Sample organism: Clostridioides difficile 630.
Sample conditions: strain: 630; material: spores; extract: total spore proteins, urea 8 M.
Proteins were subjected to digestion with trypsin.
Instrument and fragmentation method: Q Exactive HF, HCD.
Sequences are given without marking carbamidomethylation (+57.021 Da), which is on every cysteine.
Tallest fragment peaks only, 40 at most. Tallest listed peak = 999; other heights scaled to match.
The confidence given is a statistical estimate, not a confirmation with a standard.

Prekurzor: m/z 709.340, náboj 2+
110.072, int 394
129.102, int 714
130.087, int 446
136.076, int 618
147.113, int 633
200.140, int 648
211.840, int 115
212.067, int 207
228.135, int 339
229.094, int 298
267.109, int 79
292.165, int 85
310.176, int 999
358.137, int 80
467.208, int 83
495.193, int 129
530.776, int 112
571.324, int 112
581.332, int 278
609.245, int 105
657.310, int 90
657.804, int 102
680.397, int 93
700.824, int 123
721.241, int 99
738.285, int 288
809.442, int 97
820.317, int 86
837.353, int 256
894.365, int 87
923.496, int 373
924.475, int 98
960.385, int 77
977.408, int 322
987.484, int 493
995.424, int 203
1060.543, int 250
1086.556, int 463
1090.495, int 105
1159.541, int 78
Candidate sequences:
1. NNEHNEVGTIYK | 99%
Elemental formula: C60H92N18O22
Cleavages seen: 10 of 11
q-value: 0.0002
Order not fixed by the main ion series: none
Ion assignments:
mz,ion
110.072,imm(H)
129.102,y1-H2O
130.087,y1-NH3
136.076,imm(Y)
147.113,y1
212.067,b2-NH3
229.094,b2
267.109,internal EH
292.165,y2-H2O
310.176,y2
358.137,b3
495.193,b4
530.776,y9^2
581.332,y5
609.245,b5
680.397,y6
700.824,precursor-NH3^2
738.285,b6
809.442,y7
820.317,b7-NH3
837.353,b7
894.365,b8
923.496,y8
977.408,b9-H2O
995.424,b9
1060.543,y9
1090.495,b10-H2O